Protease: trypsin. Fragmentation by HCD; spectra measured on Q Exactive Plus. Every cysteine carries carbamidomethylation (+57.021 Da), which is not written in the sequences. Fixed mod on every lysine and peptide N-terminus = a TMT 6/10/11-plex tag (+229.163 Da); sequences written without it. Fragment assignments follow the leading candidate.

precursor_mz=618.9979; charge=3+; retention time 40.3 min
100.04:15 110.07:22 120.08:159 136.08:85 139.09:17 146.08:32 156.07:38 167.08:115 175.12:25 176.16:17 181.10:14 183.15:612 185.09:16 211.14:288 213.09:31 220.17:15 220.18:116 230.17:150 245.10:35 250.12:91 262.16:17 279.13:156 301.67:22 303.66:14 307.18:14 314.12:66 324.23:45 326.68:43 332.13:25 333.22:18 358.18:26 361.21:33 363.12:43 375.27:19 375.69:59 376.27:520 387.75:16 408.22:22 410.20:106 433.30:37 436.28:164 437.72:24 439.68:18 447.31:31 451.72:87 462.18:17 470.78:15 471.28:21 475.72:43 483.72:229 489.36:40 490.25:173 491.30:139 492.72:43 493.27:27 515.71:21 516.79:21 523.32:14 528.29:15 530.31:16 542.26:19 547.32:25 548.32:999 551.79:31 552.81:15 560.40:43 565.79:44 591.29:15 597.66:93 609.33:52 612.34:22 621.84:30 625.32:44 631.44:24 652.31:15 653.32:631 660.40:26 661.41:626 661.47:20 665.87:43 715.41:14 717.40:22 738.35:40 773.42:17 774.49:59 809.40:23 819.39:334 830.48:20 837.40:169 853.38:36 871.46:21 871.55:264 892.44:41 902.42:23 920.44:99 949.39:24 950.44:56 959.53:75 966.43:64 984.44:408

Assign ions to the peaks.
y1 376.27, y2 491.30, y3 548.32, y4 661.41, y5 774.49, y5 2+ 387.75, y6 871.55, y6 2+ 436.28, b1 361.21, b2 490.25, b3 653.32, b5 837.40, b6 984.44, y3-H2O 530.31, b5-H2O 819.39, b6-CH4SO 920.44, b6-H2O 966.43, a1 333.22, a3 625.32, a5 809.40, precursor-CH4SO 3+ 597.66, int(PS-H2O) 167.08, int(PL-CO) 183.15, int(PS) 185.09, int(PL) 211.14, int(M[Oxidation]P) 245.10, int(PSM[Oxidation]-H2O) 314.12, int(PLL) 324.23, int(PSM[Oxidation]) 332.13, int(M[Oxidation]PL) 358.18, int(PSM[Oxidation]PL) 542.26, immonium Y 136.08, intact tag 230.17

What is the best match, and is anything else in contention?
MEYPSM[Oxidation]PLLGDK, 0.99

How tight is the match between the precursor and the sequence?
We calculate m/z 618.9964, so the error is +2.5 ppm.

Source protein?
Peroxiredoxin (DQK91_00535, A0A6P1ZPG7), residues 1 to 12.

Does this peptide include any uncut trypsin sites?
No, none.